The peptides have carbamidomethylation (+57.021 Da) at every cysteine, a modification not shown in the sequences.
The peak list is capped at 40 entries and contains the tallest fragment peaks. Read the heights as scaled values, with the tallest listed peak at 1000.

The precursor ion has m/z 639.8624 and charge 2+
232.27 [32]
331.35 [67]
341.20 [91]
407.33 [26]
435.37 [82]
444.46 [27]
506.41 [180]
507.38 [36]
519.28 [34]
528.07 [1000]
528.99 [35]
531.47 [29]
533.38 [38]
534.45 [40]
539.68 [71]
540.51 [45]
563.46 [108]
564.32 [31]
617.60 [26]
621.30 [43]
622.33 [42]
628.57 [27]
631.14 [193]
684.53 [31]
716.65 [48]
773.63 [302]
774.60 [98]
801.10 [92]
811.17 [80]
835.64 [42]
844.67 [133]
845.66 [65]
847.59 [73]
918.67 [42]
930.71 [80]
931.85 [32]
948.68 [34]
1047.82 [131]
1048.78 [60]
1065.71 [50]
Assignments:
mz,ion
528.07,y(11)++
773.63,y(8)
631.14,precursor-H2O++
506.41,b(5)
844.67,y(9)
1047.82,b(11)
563.46,b(6)
774.60,y(8) iso1
435.37,b(4)
930.71,b(10)-H2O
331.35,y(3)
845.66,y(9) iso1
1048.78,b(11) iso1
716.65,y(7)
835.64,b(9)
507.38,b(5) iso1
948.68,b(10)
232.27,y(2)
931.85,b(10)-H2O iso1
564.32,b(6) iso1
531.47,y(5)
628.57,y(6)-NH3
444.46,y(4)
617.60,b(7)-NH3
Candidate peptides:
1. (-17.03)-QIPLAGANSIVGR | very high, 99%
Mods: cyclisation to pyroglutamate on the N-terminus
Molecular formula: C56H95N17O17
Theoretical neutral mass: 1277.7092 Da
Error: +0.8 ppm
Matched intensity: 77%
Protein: Superoxide dismutase [Cu-Zn] (SELMODRAFT_271798, D8RT63)
Position in protein: 102-114
Taxon: Selaginella moellendorffii
Residues the ladder does not order: Q1-I2, P3-L4, A7-N8, G12-R13

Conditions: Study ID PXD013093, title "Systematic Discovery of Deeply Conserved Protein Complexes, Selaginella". The sample under study is from Selaginella moellendorffii. Sample details: run type: fraction series; material: green tissue; extract: native protein extract, size exclusion chromatography; fraction: SEC fraction 30. The proteins were cleaved with trypsin. Analysis was carried out on Orbitrap Fusion Lumos. Low-resolution MS/MS; allow 0.5 m/z on fragment masses.